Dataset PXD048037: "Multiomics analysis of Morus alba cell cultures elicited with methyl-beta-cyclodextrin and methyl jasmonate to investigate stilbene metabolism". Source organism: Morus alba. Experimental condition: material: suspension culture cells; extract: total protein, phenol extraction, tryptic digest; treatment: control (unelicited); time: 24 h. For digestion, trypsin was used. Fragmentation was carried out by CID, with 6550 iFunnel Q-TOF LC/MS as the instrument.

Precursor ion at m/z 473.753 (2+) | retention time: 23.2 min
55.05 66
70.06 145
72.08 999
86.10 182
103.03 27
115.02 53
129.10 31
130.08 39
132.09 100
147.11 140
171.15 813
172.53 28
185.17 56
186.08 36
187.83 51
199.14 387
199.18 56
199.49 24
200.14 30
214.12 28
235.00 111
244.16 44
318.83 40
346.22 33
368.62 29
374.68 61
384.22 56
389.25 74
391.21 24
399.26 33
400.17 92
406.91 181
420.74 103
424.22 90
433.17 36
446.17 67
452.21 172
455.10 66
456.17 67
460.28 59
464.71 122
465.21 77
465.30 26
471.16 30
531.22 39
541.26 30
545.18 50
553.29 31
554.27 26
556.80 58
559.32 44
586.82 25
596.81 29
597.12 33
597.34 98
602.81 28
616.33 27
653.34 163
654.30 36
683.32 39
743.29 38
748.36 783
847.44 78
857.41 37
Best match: VVGQDMAVK
Confidence: 0.70
Alternative assignments: another sequence or form (prob. 0.30)
Interpreted peaks:
147.11	y1+ +K
748.36	y7+
374.68	y7++
847.44	y8+ +V
424.22	y8++
199.14	b2+ +VV
384.22	b4+ +GQ
129.10	y1-H2O+
130.08	y1-NH3+
683.32	b7-H2O+
171.15	a2+
446.17	internal QDMA
72.08	imm. V